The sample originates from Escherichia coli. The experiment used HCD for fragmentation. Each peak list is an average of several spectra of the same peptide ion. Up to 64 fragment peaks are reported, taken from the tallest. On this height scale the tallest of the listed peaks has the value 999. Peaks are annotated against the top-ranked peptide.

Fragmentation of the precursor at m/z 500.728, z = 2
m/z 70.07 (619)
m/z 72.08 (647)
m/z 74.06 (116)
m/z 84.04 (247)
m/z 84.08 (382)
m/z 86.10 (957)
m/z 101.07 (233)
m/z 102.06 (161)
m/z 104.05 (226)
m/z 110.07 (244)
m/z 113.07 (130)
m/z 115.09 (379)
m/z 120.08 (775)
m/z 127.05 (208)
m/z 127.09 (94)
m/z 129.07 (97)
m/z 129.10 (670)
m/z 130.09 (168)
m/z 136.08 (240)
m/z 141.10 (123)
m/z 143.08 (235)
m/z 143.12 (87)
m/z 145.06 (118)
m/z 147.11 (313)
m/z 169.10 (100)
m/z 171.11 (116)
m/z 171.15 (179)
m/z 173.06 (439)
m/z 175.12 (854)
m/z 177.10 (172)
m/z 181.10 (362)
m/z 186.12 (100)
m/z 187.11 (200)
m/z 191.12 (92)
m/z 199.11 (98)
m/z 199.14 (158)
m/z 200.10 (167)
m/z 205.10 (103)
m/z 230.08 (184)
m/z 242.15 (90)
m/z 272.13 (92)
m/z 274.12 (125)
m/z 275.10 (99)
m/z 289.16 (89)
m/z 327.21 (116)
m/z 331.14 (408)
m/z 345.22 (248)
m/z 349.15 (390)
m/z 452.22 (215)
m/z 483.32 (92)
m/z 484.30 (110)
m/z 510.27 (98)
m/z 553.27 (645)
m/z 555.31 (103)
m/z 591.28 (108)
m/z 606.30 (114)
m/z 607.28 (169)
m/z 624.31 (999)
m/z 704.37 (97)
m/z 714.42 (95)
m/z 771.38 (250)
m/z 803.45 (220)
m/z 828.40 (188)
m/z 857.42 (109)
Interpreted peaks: 289.16 y2 +RN | 452.22 y3 +Y | 553.27 y4 +T | 624.31 y5 +A | 771.38 y6 +F | 828.40 y7 +G | 173.06 b2 +GN[+0.9840] | 230.08 b3 +G | 272.13 y2-NH3 | 606.30 y5-H2O | 607.28 y5-NH3 | 145.06 a2 | 74.06 Imm-T | 120.08 Imm-F | 136.08 Imm-Y
Suggested sequence: GN[+0.9840]GFATYRN
Confidence: confident, 99%
Chemical formula: C43H61N13O15 | Intensity explained: 29% | Cleavages seen: 6 of 8 | Species: Escherichia coli | Order taken from the database: G1-N2, R8-N9